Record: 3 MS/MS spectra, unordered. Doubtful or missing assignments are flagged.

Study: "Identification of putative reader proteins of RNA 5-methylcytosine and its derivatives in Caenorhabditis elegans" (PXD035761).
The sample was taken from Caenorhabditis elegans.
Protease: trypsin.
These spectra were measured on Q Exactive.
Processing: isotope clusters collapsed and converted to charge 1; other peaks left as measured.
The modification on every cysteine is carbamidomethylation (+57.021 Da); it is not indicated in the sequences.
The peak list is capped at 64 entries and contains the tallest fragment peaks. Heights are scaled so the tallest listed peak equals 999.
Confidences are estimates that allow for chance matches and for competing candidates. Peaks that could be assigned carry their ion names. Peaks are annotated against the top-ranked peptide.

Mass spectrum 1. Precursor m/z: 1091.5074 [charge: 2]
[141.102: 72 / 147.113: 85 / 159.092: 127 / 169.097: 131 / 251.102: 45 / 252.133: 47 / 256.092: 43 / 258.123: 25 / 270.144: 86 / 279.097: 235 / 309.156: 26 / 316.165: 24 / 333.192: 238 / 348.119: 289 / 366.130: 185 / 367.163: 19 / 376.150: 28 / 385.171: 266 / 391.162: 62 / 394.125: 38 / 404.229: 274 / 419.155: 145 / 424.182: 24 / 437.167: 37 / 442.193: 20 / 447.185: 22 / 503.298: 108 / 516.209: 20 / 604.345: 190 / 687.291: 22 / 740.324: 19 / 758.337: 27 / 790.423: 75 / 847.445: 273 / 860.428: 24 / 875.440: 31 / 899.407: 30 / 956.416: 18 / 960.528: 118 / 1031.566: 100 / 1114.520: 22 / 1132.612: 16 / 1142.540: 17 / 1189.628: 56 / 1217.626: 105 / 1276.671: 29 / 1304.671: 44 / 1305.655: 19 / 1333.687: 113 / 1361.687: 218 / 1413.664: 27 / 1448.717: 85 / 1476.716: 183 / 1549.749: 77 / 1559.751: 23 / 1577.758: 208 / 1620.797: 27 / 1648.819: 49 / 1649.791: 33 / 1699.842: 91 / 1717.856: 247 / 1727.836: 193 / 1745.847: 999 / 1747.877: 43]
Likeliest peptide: none found

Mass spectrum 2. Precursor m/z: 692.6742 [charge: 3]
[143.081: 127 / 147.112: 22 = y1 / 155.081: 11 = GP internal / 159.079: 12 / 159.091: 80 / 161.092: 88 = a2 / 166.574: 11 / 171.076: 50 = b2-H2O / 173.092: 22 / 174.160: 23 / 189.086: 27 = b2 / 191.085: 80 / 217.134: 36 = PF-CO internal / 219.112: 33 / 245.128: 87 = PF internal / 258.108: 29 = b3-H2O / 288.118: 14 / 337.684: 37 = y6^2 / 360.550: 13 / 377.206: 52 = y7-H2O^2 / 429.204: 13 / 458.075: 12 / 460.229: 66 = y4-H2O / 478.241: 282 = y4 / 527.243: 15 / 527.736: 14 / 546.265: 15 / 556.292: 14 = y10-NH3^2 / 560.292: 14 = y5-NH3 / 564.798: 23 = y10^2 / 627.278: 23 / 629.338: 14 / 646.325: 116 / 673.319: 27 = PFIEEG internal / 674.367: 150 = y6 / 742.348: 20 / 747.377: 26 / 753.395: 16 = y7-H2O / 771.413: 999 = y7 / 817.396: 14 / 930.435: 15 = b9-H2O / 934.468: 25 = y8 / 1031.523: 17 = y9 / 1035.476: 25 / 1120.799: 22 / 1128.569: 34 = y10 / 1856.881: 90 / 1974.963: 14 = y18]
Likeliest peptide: TSSPFIEEGPPYPPVPD[Dehydrated]HK
Confidence: 85%
Other candidates: -
Mods: dehydration on D17 | Molecular formula: C97H138N22O29 | Calculated monoisotopic mass: 2075.0000 Da | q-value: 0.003 | Taxon: Caenorhabditis elegans

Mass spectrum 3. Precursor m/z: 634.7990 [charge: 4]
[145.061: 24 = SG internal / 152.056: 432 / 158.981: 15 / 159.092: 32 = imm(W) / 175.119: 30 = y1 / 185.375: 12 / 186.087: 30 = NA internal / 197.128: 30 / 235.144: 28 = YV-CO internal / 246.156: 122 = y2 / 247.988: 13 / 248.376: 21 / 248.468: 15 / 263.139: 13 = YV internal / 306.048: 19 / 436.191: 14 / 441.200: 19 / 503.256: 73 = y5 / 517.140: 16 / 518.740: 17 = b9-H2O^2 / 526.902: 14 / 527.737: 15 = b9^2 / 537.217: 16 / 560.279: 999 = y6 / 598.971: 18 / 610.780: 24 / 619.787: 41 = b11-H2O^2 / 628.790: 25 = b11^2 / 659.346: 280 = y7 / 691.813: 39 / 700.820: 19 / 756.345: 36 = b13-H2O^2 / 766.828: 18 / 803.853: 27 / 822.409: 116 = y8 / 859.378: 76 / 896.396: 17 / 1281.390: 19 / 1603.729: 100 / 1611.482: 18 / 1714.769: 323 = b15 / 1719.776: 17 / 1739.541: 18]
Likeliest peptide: [Delta:H(2)C(2)]-NNYRNAHSATTWSGQYVGGAEAR
Confidence: 35%
Other candidates: -